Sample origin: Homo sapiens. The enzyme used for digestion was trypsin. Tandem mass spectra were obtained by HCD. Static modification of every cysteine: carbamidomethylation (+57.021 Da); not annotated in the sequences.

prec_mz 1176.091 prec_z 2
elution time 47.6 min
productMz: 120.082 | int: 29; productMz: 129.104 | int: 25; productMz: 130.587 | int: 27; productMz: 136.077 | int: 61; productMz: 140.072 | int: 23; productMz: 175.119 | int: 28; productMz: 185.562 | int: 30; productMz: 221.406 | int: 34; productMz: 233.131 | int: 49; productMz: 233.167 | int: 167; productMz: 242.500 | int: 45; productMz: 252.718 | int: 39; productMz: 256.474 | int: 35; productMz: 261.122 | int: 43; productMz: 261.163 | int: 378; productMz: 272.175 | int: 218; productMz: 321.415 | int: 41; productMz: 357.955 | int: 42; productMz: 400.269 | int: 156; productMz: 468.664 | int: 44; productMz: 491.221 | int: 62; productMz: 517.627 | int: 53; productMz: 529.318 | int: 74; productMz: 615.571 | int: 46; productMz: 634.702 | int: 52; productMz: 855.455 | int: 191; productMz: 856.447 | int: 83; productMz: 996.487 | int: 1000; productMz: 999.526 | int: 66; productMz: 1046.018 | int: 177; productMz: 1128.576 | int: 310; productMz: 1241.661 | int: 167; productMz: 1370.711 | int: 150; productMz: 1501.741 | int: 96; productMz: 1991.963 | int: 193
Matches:
- LFVPYTEMEIENEQVEKPR | very strong, 99%
Mods: none; Chemical formula: C105H163N25O34S; Backbone bonds with an ion: 11 of 18; Precursor neutral mass: 2350.167 Da
Assignments:
m/z 175.119: y1
m/z 272.175: y2
m/z 400.269: y3
m/z 529.318: y4
m/z 999.526: y8
m/z 1128.576: y9
m/z 1241.661: y10
m/z 1370.711: y11
m/z 1501.741: y12
m/z 1991.963: y16
m/z 996.487: y16^2+
m/z 1046.018: y17^2+
m/z 261.163: b2
m/z 233.167: a2
m/z 491.221: internal PYTE
m/z 120.082: imm(F)
m/z 136.077: imm(Y)